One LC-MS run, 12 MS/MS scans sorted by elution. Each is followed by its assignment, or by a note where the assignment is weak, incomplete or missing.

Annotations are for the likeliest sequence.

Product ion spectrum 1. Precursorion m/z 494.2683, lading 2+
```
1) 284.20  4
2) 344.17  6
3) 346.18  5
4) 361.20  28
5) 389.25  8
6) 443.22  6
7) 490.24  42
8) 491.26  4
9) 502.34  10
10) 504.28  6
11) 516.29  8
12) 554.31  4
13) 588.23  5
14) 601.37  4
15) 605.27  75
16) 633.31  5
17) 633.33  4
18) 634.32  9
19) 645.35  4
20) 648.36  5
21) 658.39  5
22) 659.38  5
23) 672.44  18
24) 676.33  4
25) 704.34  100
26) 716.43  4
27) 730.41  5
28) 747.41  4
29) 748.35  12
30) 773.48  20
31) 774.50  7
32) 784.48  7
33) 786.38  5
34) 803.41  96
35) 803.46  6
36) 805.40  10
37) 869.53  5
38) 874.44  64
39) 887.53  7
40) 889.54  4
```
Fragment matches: 361.20 = y2, 490.24 = y3, 605.27 = y4, 704.34 = y5, 803.41 = y6, 874.44 = y7, 284.20 = b3, 344.17 = y2-NH3, 588.23 = y4-NH3, 786.38 = y6-NH3, 443.22 = internal VVDE
Ranking: {"LAVVDEWR": 0.99}
Chemical formula: C45H70N12O13; Matched intensity: 68%; Backbone bonds with an ion: 6 of 7

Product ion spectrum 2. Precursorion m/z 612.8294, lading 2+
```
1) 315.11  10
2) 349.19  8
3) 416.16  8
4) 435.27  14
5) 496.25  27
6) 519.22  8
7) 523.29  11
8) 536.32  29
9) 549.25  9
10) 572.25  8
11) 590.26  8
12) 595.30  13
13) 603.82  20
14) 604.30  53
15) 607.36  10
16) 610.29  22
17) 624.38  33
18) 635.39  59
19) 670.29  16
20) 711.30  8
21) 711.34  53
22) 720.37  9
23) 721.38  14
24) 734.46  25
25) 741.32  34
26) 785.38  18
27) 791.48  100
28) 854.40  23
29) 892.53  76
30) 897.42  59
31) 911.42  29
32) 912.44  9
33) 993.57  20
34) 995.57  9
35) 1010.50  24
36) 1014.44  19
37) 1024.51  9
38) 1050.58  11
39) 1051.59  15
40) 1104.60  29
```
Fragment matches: 435.27 = y3, 536.32 = y4, 635.39 = y5, 734.46 = y6, 791.48 = y7, 892.53 = y8, 993.57 = y9, 1050.58 = y10, 590.26 = b6, 315.11 = b3-H2O, 416.16 = b4-H2O, 572.25 = b6-H2O, 603.82 = prec-H2O²⁺, 1051.59 = y10 M+1
Ranking: {"C[+71.0371]GTTGVVTFIR": 0.99}
Chemical formula: C53H89N15O16S; Matched intensity: 42%; Backbone bonds with an ion: 8 of 10

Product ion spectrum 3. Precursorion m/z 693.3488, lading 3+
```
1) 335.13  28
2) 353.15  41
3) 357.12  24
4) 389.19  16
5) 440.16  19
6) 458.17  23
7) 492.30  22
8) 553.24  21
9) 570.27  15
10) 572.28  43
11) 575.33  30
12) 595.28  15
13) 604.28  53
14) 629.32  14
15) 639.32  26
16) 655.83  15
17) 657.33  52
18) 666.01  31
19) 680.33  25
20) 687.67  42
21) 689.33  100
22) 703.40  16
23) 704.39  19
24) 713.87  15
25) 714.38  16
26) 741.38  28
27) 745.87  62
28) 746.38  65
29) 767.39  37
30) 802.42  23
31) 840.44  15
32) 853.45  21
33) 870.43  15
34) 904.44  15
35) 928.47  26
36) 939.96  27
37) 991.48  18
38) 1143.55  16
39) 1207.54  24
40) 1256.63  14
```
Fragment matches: 492.30 = y4, 639.32 = y5, 767.39 = y6, 904.44 = y7, 991.48 = y8, 1207.54 = y10, 604.28 = y10²⁺, 689.33 = y12²⁺, 745.87 = y13²⁺, 802.42 = y14²⁺, 939.96 = y16²⁺, 575.33 = y5-CH4SO, 840.44 = y7-CH4SO, 1143.55 = y10-CH4SO, 572.28 = y10-CH4SO²⁺, 595.28 = y10-H2O²⁺, 1256.63 = y11-CH4SO, 657.33 = y12-CH4SO²⁺, 680.33 = y12-H2O²⁺, 713.87 = y13-CH4SO²⁺, 357.12 = b3-NH3, 458.17 = b4-NH3, 570.27 = b5-H2O, 853.45 = b8-H2O, 687.67 = prec-NH3³⁺, 389.19 = internal C[+71.0371]TL, 714.38 = y13-CH4SO²⁺ M+1, 746.38 = y13²⁺ M+1
Ranking: {"QAC[+71.0371]TLLGISESHQM[+15.9949]GIFR": 0.99}
Chemical formula: C88H144N26O28S2; Matched intensity: 76%; Backbone bonds with an ion: 10 of 17

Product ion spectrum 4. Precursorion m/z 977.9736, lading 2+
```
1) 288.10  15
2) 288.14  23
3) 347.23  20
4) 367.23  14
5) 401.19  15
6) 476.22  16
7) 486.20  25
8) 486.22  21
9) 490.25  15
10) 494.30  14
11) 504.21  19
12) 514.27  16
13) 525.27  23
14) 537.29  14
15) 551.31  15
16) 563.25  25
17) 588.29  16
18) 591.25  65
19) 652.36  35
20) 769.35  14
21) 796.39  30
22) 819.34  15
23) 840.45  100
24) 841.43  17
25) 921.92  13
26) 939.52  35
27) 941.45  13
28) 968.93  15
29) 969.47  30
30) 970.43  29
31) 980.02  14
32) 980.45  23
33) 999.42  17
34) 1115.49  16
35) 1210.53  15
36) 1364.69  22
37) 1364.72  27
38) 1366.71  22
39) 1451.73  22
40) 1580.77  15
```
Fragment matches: 347.23 = y3, 494.30 = y4, 551.31 = y5, 652.36 = y6, 840.45 = y8, 939.52 = y9, 1364.72 = y13, 1451.73 = y14, 1580.77 = y15, 288.14 = b2, 504.21 = b4, 591.25 = b5, 1115.49 = b10, 486.20 = b4-H2O, 999.42 = b9-NH3, 563.25 = a5, 969.47 = prec-NH3²⁺, 525.27 = internal PDNVV
Ranking: {"LC[+71.0371]SESPDNVVSTTGFSIK": 0.99}
Chemical formula: C83H135N21O31S; Matched intensity: 58%; Backbone bonds with an ion: 10 of 17

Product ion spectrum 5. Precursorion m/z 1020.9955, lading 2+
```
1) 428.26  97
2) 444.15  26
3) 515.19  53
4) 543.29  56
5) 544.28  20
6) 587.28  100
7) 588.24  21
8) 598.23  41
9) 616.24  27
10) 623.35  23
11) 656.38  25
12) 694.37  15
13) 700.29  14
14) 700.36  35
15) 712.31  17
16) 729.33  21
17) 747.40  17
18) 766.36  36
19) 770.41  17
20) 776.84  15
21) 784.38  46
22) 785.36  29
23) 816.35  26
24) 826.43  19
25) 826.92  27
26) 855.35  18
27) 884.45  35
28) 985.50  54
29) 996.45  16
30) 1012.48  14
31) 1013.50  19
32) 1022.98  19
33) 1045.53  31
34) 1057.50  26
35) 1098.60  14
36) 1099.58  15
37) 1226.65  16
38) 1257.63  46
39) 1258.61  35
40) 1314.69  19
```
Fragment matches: 587.28 = y5, 700.36 = y6, 1045.53 = y9, 1257.63 = y11, 826.43 = y15²⁺, 784.38 = b8, 996.45 = b10, 766.36 = b8-H2O, 1012.48 = prec-NH3²⁺
Ranking: {"ASC[+71.0371]GPPSLPDPTFLPDAER": 0.90}
Chemical formula: C89H137N23O30S; Matched intensity: 29%; Backbone bonds with an ion: 5 of 18

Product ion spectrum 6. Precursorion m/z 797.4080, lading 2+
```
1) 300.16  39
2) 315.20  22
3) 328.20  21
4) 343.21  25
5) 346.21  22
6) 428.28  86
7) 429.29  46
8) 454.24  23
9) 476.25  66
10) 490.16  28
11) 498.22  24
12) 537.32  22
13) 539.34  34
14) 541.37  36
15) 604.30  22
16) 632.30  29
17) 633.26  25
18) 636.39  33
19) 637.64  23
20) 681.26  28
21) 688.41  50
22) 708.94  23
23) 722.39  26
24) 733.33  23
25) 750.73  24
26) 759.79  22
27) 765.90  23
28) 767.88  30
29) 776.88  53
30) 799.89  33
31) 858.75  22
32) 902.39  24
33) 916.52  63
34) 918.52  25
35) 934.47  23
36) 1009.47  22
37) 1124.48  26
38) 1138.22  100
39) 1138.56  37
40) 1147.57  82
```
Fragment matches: 428.28 = y4, 541.37 = y5, 688.41 = y6, 916.52 = y8, 1147.57 = y10, 490.16 = internal EGC[+71.0371]E
Ranking: {"FGLEGC[+71.0371]EVM[+15.9949]IPALK": 0.90}
Chemical formula: C71H116N16O21S2; Matched intensity: 25%; Backbone bonds with an ion: 5 of 13

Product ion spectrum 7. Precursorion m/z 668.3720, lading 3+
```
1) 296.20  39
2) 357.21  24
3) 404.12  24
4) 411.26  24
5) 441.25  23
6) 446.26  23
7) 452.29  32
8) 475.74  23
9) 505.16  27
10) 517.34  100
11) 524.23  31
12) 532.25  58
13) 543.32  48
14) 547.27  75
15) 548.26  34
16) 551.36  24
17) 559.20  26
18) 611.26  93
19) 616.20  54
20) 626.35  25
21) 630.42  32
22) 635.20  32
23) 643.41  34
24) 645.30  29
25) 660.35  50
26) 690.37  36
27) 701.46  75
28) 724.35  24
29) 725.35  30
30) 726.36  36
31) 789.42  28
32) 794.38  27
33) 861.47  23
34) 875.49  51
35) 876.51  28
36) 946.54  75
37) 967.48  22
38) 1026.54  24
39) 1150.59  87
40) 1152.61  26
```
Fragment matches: 517.34 = y5, 630.42 = y6, 701.46 = y7, 875.49 = y8, 946.54 = y9, 1150.59 = y11, 296.20 = b3-H2O, 452.29 = b5-H2O, 551.36 = b6-H2O, 357.21 = internal TVVG
Ranking: {"ITVVGVGQVGM[+15.9949]AC[+71.0371]AISILGK": 0.90}
Chemical formula: C87H155N23O26S2; Matched intensity: 34%; Backbone bonds with an ion: 6 of 19

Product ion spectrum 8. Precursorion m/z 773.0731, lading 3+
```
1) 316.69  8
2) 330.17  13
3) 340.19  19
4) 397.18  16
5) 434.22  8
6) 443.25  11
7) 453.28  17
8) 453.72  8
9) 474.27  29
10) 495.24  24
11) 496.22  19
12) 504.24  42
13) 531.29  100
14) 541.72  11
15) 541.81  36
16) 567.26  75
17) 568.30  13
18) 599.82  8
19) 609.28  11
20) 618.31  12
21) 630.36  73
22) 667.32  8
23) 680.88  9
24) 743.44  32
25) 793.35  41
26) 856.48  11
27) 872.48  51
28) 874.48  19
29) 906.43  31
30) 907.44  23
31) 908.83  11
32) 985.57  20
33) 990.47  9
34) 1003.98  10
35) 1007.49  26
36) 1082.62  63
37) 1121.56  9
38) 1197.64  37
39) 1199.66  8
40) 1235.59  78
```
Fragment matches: 474.27 = y4, 531.29 = y5, 630.36 = y6, 743.44 = y7, 872.48 = y8, 985.57 = y9, 1082.62 = y10, 541.81 = y10²⁺, 1197.64 = y11, 496.22 = b5, 567.26 = b6, 793.35 = b8, 397.18 = b8²⁺, 906.43 = b9, 453.72 = b9²⁺, 1007.49 = b10, 504.24 = b10²⁺, 1235.59 = b12, 618.31 = b12²⁺, 495.24 = b10-H2O²⁺, 609.28 = b12-H2O²⁺, 330.17 = internal TLD, 340.19 = internal PEI, 443.25 = internal ITLD
Ranking: {"TADHAAPEITLDPLEIVGGEIR": 0.99}
Chemical formula: C101H165N27O35; Matched intensity: 83%; Backbone bonds with an ion: 13 of 21

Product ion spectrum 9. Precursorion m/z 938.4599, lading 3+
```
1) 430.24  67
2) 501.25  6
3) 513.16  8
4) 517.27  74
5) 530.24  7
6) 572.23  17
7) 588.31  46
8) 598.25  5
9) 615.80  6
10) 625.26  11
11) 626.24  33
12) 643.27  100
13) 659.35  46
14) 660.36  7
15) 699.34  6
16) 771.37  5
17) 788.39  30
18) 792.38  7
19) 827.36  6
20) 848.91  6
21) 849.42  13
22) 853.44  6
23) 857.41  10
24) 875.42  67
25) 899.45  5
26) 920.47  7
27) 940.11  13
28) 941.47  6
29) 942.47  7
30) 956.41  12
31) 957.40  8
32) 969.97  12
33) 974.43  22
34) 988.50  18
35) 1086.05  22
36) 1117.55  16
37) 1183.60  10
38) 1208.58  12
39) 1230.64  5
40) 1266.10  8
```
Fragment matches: 430.24 = y4, 517.27 = y5, 588.31 = y6, 659.35 = y7, 788.39 = y8, 875.42 = y9, 988.50 = y10, 1117.55 = y11, 1230.64 = y12, 920.47 = y18²⁺, 1086.05 = y21²⁺, 572.23 = b5, 643.27 = b6, 827.36 = b8, 974.43 = b9, 857.41 = y9-H2O, 625.26 = b6-H2O, 626.24 = b6-NH3, 956.41 = b9-H2O, 957.40 = b9-NH3
Ranking: {"DLNDNAPSFPAAQIELEISEAASPGTR": 0.99}
Chemical formula: C120H189N33O45; Matched intensity: 80%; Backbone bonds with an ion: 13 of 26

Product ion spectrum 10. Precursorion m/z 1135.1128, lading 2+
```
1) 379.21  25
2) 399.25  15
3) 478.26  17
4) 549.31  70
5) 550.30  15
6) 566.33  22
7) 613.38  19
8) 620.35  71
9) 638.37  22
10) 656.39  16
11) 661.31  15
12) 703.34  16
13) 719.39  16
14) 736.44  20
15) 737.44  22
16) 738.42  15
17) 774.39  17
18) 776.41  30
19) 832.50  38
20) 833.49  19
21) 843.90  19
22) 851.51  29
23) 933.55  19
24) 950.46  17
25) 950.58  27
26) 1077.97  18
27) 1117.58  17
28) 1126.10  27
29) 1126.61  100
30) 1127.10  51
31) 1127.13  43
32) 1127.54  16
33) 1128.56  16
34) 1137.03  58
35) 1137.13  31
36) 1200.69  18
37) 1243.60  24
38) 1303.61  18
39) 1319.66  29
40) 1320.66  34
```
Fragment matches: 1319.66 = y11, 566.33 = b6, 736.44 = b8, 950.58 = b10, 379.21 = b4-NH3, 478.26 = b5-NH3, 549.31 = b6-NH3, 620.35 = b7-NH3, 832.50 = b9-NH3, 933.55 = b10-NH3, 1126.10 = prec-H2O²⁺, 1126.61 = prec-NH3²⁺, 1320.66 = y11 M+1
Ranking: {"QPIGVAAVITPWNFPSAMITR": 0.60}

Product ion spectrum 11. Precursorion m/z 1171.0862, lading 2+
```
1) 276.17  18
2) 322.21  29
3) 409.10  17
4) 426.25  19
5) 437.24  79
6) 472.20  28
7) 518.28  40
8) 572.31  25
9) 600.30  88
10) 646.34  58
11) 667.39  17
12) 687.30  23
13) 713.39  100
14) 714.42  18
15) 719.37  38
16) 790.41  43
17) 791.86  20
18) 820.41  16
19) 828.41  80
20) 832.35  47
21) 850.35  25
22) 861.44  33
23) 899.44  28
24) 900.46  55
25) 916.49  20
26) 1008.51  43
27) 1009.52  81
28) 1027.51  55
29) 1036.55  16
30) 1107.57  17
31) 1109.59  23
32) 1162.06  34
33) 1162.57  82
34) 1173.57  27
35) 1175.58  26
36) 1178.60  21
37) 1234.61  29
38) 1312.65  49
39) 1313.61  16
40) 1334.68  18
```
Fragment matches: 276.17 = y2, 719.37 = y7, 790.41 = y8, 861.44 = y9, 1008.51 = y10, 1107.57 = y11, 1178.60 = y12, 646.34 = y13²⁺, 472.20 = b4, 687.30 = b6, 850.35 = b7, 1234.61 = b11, 600.30 = y6-H2O, 832.35 = b7-H2O, 1162.57 = prec-NH3²⁺
Ranking: {"DQDLNTYSLLAVFAATDGGITR": 0.99}
Chemical formula: C102H161N27O36; Matched intensity: 39%; Backbone bonds with an ion: 11 of 21

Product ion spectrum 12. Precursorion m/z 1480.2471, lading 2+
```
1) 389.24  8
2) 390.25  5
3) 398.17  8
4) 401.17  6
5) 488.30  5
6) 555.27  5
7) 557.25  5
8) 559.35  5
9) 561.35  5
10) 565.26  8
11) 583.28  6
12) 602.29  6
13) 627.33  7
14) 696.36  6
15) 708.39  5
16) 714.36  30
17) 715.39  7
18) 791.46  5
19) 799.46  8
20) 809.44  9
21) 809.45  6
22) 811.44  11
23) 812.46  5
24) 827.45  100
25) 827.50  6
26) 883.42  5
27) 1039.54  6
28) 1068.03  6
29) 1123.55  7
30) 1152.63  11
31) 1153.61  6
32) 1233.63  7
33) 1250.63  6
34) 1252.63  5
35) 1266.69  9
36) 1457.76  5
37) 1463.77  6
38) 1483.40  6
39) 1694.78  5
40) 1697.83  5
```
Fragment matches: 389.24 = y3, 488.30 = y4, 559.35 = y5, 1250.63 = y12, 1694.78 = y16, 1123.55 = y21²⁺, 401.17 = b4, 714.36 = b7, 827.45 = b8, 1039.54 = b10, 1152.63 = b11, 583.28 = b6-H2O, 696.36 = b7-H2O, 809.44 = b8-H2O, 799.46 = a8
Ranking: {"SPDTSLLLPDLLPMTDPFGSTSDAVIEK": 0.90}
Chemical formula: C131H211N29O46S; Matched intensity: 59%; Backbone bonds with an ion: 10 of 27

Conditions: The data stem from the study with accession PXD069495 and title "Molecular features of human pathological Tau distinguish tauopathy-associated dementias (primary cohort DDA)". Organism(s): Homo sapiens. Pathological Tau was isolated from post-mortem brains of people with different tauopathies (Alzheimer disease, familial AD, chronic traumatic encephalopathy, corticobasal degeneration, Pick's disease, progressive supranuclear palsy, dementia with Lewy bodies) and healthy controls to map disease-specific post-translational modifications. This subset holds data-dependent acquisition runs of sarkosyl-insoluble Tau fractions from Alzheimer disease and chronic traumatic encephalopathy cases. Sample details: material: cerebral cortex; clinical group: chronic traumatic encephalopathy; extract: sarkosyl-insoluble fraction. enzyme=trypsin. Acquisition was done on timsTOF Pro.